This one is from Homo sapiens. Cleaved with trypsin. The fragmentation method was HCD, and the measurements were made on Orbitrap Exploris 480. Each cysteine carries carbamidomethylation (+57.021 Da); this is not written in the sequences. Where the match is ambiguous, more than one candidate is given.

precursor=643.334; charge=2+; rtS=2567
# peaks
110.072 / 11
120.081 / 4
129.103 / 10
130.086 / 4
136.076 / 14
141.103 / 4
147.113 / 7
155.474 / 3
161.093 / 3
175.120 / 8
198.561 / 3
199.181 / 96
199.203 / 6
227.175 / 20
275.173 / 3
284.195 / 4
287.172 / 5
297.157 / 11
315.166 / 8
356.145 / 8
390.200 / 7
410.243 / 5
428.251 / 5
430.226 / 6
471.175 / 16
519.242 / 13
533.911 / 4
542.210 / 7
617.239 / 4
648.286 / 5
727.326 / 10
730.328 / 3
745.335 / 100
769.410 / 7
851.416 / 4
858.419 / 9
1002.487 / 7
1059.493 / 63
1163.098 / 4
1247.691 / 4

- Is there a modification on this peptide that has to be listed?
  No, there is none to report.

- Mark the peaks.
    129.103 y1-H2O
  130.086 y1-NH3
  147.113 y1
  199.181 a2
  227.175 b2
  275.173 y3
  284.195 b3
  315.166 internal-IGGS
  356.145 internal-PEE
  390.200 y4
  410.243 b5-H2O
  428.251 b5
  471.175 internal-PEED
  519.242 y5
  542.210 internal-PEEDA
  648.286 y6
  727.326 y7-H2O
  745.335 y7
  858.419 y8
  1002.487 y10
  1059.493 y11

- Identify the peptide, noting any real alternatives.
  LIGGSIPEEDAGK
Probability: 99%

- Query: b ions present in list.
  b2, b3 and b5.

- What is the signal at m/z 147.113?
  The identity of the m/z 147.113 peak is y1: the last residue (K), charge 1+.

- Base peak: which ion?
  m/z 745.335 = y7; the last 7 residues (PEEDAGK), charge 1+.